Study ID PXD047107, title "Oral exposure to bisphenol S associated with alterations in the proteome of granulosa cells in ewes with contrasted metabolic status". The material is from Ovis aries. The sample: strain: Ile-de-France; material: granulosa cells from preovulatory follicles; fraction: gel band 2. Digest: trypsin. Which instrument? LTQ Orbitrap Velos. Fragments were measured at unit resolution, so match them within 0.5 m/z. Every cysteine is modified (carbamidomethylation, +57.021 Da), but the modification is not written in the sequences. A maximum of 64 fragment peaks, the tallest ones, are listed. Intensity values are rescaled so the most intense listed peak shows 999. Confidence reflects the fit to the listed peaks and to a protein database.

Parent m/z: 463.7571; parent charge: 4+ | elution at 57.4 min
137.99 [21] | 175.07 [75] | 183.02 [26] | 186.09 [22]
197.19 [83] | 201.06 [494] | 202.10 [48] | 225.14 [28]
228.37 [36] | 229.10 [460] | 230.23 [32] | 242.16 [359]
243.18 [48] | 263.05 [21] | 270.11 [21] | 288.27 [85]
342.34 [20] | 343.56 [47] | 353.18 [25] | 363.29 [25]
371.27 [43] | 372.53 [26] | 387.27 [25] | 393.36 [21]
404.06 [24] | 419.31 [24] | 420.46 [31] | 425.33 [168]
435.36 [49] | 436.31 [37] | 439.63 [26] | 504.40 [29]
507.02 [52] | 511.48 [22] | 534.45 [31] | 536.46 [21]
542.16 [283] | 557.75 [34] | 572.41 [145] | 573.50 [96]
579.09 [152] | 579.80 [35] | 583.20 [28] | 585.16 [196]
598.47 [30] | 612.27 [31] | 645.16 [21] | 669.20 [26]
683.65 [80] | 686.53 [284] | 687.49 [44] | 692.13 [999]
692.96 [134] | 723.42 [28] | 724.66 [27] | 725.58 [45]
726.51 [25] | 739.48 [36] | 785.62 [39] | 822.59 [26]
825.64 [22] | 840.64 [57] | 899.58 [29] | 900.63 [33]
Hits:
#1 VELKPGDTLNVNFHLR	very strong
Formula: C83H134N24O24
Calculated monoisotopic mass: 1851.0003 Da
Matched intensity: 63%
Cleavages seen: 13 of 15
Source protein: Uncharacterized protein (LOC114114921, A0AC11BZ43)
Location: 462-477
Protein's organism: Ovis aries
Precursor neutral mass: 1850.999 Da
Order taken from the database: P5-D7
Peak annotations:
137.99 [21] n/a | 175.07 [75] y1 | 183.02 [26] n/a | 186.09 [22] n/a
197.19 [83] n/a | 201.06 [494] a2 | 202.10 [48] n/a | 225.14 [28] n/a
228.37 [36] n/a | 229.10 [460] b2 | 230.23 [32] n/a | 242.16 [359] n/a
243.18 [48] n/a | 263.05 [21] n/a | 270.11 [21] n/a | 288.27 [85] y2
342.34 [20] b3 | 343.56 [47] n/a | 353.18 [25] n/a | 363.29 [25] n/a
371.27 [43] n/a | 372.53 [26] n/a | 387.27 [25] n/a | 393.36 [21] n/a
404.06 [24] n/a | 419.31 [24] n/a | 420.46 [31] n/a | 425.33 [168] y3
435.36 [49] n/a | 436.31 [37] n/a | 439.63 [26] n/a | 504.40 [29] n/a
507.02 [52] y8++ | 511.48 [22] n/a | 534.45 [31] b10++ | 536.46 [21] n/a
542.16 [283] y14+++ | 557.75 [34] n/a | 572.41 [145] y4 | 573.50 [96] n/a
579.09 [152] n/a | 579.80 [35] n/a | 583.20 [28] n/a | 585.16 [196] y15+++
598.47 [30] n/a | 612.27 [31] n/a | 645.16 [21] n/a | 669.20 [26] n/a
683.65 [80] n/a | 686.53 [284] y5 | 687.49 [44] y5 isotope | 692.13 [999] y12++
692.96 [134] n/a | 723.42 [28] n/a | 724.66 [27] n/a | 725.58 [45] n/a
726.51 [25] n/a | 739.48 [36] b7 | 785.62 [39] y6 | 822.59 [26] n/a
825.64 [22] n/a | 840.64 [57] b8 | 899.58 [29] y7 | 900.63 [33] n/a